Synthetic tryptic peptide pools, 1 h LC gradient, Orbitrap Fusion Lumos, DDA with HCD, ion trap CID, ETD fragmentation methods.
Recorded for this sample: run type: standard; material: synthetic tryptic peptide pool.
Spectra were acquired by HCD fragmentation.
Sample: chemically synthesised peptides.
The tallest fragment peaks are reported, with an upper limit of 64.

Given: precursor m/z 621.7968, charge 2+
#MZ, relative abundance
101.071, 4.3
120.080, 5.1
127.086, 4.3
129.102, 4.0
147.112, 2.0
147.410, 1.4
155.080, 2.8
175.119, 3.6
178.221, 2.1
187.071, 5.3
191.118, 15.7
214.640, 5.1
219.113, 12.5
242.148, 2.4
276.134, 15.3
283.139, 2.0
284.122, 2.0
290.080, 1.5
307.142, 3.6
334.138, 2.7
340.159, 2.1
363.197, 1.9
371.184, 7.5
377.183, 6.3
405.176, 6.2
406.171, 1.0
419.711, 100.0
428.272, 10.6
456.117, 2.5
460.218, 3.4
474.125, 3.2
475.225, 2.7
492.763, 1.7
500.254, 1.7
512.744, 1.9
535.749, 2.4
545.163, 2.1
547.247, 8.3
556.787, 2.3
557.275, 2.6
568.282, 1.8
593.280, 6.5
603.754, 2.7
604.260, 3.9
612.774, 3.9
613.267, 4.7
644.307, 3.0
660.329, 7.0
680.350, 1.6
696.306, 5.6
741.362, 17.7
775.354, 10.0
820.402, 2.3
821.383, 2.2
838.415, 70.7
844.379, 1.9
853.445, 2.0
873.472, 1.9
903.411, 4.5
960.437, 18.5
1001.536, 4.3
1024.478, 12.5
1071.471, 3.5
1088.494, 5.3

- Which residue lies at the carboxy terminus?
  Arginine (R)

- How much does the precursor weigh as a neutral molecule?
  Take the m/z, subtract 1.00728, multiply what remains by 2, and you get 1241.579 Da.

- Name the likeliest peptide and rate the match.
  AFGEPPSGHSTR 99%

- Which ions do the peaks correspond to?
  {"175.119": "y1", "363.197": "y3", "500.254": "y4", "557.275": "y5", "644.307": "y6", "741.362": "y7", "371.184": "y7++", "838.415": "y8", "419.711": "y8++", "1024.478": "y10", "512.744": "y10++", "219.113": "b2", "276.134": "b3", "405.176": "b4", "820.402": "y8-H2O", "821.383": "y8-NH3", "191.118": "a2", "377.183": "a4", "187.071": "int GE", "284.122": "int GEP", "334.138": "int FGE", "120.080": "F immonium"}